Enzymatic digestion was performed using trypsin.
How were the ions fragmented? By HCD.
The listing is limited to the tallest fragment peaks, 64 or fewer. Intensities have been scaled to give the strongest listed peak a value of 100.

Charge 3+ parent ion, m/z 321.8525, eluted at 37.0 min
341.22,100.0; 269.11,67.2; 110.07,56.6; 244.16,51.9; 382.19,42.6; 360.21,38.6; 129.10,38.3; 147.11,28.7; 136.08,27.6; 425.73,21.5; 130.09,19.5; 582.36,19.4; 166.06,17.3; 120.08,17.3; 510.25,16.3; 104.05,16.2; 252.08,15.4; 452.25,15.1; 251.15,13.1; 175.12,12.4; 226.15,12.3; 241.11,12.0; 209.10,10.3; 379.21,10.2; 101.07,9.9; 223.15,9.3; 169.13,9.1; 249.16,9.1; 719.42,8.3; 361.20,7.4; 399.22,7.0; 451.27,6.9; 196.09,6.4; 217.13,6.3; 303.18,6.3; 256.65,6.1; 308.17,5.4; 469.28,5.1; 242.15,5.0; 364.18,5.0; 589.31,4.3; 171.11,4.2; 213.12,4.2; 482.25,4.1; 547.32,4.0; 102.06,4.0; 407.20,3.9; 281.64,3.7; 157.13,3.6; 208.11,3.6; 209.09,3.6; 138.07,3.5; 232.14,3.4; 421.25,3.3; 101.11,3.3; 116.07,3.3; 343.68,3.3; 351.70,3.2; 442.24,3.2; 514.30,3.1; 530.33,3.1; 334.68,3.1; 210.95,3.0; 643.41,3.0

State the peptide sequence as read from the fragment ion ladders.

The precursor ion at m/z 321.8525 carries charge 3+, so its neutral mass is 962.536 Da.

Reading from the C-terminal end, the y series starts at water plus a proton (19.018):
y1 147.11: +128.09 = K
y2 244.16: +97.05 = P
y3 341.22: +97.06 = P
y4 469.28: +128.06 = Q
y5 582.36: +113.08 = L/I
y6 719.42: +137.06 = H
Intact peptide (MH+) less the final y ion: 244.12 = a gap that could be F + P, or L/I + M

So far the sequence reads <244.12>HLQPPK, with masses in place of the unread parts. L stands for leucine or isoleucine, which have the same mass.

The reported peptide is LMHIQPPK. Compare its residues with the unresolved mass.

244.12 Da is LM, whose residues add up to 244.125.
Peptide mass: 962.537 Da (calculated).

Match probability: 0.99
Assigned peaks:
* 101.07 = imm Q
* 101.11 = imm K
* 104.05 = imm M
* 110.07 = imm H
* 129.10 = y1-H2O+
* 130.09 = y1-NH3+
* 147.11 = y1+
* 171.11 = y3++
* 217.13 = a2+
* 223.15 = int HI-CO
* 226.15 = y2-H2O+
* 241.11 = int MH-CO
* 242.15 = int IQ
* 244.16 = y2+
* 251.15 = int HI
* 269.11 = int MH
* 341.22 = y3+
* 351.70 = y6-NH3++
* 360.21 = y6++
* 364.18 = b3-H2O+
* 379.21 = int HIQ
* 382.19 = b3+
* 425.73 = y7++
* 451.27 = y4-H2O+
* 452.25 = y4-NH3+
* 469.28 = y4+
* 510.25 = int MHIQ
* 582.36 = y5+
* 719.42 = y6+